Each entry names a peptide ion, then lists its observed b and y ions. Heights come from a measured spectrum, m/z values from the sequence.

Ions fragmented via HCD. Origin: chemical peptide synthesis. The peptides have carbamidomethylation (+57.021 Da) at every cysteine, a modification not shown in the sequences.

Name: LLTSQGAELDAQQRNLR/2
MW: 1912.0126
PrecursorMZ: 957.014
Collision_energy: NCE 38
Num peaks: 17
175.119 897 y1
227.175 999 b2
288.203 224 y2
328.223 245 b3
402.246 265 y3
500.768 102 y8^2+
557.310 367 y9^2+
685.860 204 y12^2+
749.890 82 y13^2+
793.406 224 y14^2+
814.464 102 y6
843.930 326 y15^2+
885.501 755 y7
900.472 224 y16^2+
1000.528 82 y8
1370.714 163 y12
1511.781 102 b14

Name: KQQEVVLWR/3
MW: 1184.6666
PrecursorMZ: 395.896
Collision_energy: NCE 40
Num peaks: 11
175.119 939 y1
257.161 160 b2
257.635 10 b4^2+
361.198 679 y2
385.219 240 b3
474.282 999 y3
514.262 310 b4
573.351 599 y4
613.330 130 b5
672.419 40 y5
712.399 10 b6

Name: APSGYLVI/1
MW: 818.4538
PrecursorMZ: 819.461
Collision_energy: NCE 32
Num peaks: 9
169.097 110 b2
231.170 80 y2
256.129 80 b3
313.151 250 b4
344.254 20 y3
476.214 769 b5
589.298 999 b6
688.366 509 b7
748.424 60 y7

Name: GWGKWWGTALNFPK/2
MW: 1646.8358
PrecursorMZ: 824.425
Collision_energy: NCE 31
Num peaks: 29
147.113 140 y1
244.108 260 b2
244.166 859 y2
301.130 90 b3
391.234 260 y3
429.224 200 b4
480.230 20 b8^2+
505.277 210 y4
515.748 20 b9^2+
610.317 40 y10^2+
615.304 569 b5
618.361 160 y5
674.364 170 y11^2+
689.398 150 y6
702.875 240 y12^2+
751.372 20 b13^2+
790.446 140 y7
795.914 40 y13^2+
801.383 240 b6
847.467 959 y8
858.405 20 b7
959.452 80 b8
1030.489 60 b9
1033.547 999 y9
1143.573 60 b10
1219.626 889 y10
1257.616 70 b11
1347.721 30 y11
1404.685 220 b12

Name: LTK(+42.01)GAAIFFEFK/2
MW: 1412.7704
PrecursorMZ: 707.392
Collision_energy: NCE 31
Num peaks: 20
147.113 60 y1
215.139 100 b2
294.181 220 y2
385.245 30 b3
423.224 100 y3
442.266 30 b4
513.303 20 b5
570.292 200 y4
584.340 40 b6
600.327 230 y10^2+
650.850 100 y11^2+
697.424 20 b7
717.361 350 y5
830.445 210 y6
844.493 10 b8
901.482 270 y7
972.519 200 y8
1029.540 999 y9
1199.646 310 y10
1300.694 40 y11

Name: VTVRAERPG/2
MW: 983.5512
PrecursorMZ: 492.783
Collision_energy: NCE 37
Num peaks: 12
173.092 999 y2
201.123 537 b2
329.193 322 y3
343.191 97 y6^2+
406.741 978 b7^2+
443.249 183 y8^2+
455.267 64 b8^2+
456.293 118 b4
458.236 150 y4
527.330 43 b5
529.273 719 y5
656.373 344 b6

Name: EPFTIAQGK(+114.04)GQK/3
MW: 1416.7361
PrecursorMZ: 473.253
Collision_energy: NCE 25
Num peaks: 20
147.113 120 y1
227.103 10 b2
275.171 20 y2
287.669 60 y4^2+
316.180 140 y5^2+
332.193 200 y3
380.209 210 y6^2+
415.728 999 y7^2+
472.270 669 y8^2+
475.219 20 b4
522.793 599 y9^2+
574.331 80 y4
588.303 90 b5
596.328 569 y10^2+
631.352 719 y5
644.854 40 y11^2+
659.340 40 b6
759.411 260 y6
830.448 500 y7
943.532 90 y8

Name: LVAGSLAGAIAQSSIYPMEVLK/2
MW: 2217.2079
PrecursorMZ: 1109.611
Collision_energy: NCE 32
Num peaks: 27
147.113 50 y1
213.160 120 b2
260.197 80 y2
284.197 50 b3
341.218 30 b4
359.265 90 y3
428.250 90 b5
488.308 90 y4
541.334 60 b6
612.372 60 b7
619.348 20 y5
669.393 50 b8
716.401 999 y6
740.430 140 b9
853.514 50 b10
879.464 460 y7
924.551 20 b11
992.549 70 y8
1052.610 20 b12
1079.581 150 y9
1166.613 210 y10
1294.671 130 y11
1365.708 440 y12
1478.792 210 y13
1549.829 80 y14
1606.851 260 y15
1677.888 130 y16

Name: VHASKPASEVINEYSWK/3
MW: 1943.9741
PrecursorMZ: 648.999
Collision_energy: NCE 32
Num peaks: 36
147.113 200 y1
237.135 999 b2
308.172 240 b3
333.192 240 y2
346.198 40 b7^2+
389.714 30 b8^2+
395.204 60 b4
420.224 270 y3
454.235 340 b9^2+
470.232 20 y7^2+
503.769 190 b10^2+
523.299 60 b5
560.311 60 b11^2+
583.287 270 y4
584.288 80 y9^2+
617.333 60 b12^2+
681.854 60 b13^2+
691.389 40 b7
711.849 100 y12^2+
712.330 240 y5
763.386 20 b14^2+
775.896 60 y13^2+
778.421 30 b8
819.412 40 y14^2+
826.373 559 y6
854.931 190 y15^2+
907.463 140 b9
923.460 50 y16^2+
939.457 490 y7
1006.532 90 b10
1038.526 180 y8
1119.616 20 b11
1167.568 70 y9
1254.600 100 y10
1325.637 50 y11
1422.690 240 y12

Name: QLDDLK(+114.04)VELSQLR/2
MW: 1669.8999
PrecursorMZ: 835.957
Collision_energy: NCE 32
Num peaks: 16
175.119 150 y1
242.150 100 b2
288.203 70 y2
357.177 40 b3
416.262 40 y3
472.204 90 b4
503.294 280 y4
543.817 90 y8^2+
600.359 90 y9^2+
616.378 280 y5
745.420 639 y6
844.489 999 y7
1086.627 509 y8
1199.711 140 y9
1314.738 130 y10
1429.765 220 y11